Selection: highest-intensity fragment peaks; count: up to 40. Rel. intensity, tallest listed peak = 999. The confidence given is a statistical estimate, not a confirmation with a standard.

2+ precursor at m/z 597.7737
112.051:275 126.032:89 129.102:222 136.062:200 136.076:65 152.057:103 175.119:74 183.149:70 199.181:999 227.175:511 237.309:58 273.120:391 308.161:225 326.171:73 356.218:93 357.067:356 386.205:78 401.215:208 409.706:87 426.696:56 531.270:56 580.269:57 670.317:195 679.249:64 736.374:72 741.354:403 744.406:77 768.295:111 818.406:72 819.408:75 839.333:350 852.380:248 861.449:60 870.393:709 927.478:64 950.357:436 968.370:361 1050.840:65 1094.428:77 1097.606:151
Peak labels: 199.181 a2, 870.393 y8-H3PO4, 227.175 b2, 950.357 y8-H2O, 741.354 y7-H3PO4, 968.370 y8, 839.333 y7, 401.215 y3, 670.317 y6-H3PO4, 768.295 y6, 356.218 b3, 175.119 y1, 679.249 y5-H2O
Possible identities: {"LLEAAES(+79.97)PER": "confident"}
Modifications: phosphorylation on S7
Formula: C47H80N13O21P
Theoretical neutral mass: 1193.5329 Da
Intensity explained: 57%
Cleavages seen: 5 of 9
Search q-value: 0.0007
From protein: Histone acetyltransferase (A0A913X1M8)
Species: Exaiptasia diaphana
Neutral mass: 1193.533 Da

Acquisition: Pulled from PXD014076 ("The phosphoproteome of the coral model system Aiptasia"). This sample is of Exaiptasia diaphana origin. Experimental condition: material: whole anemones; extract: TiO2 phosphopeptide enrichment after high pH fractionation. Digested with trypsin. Note that fragments of known charge are reported as if singly charged.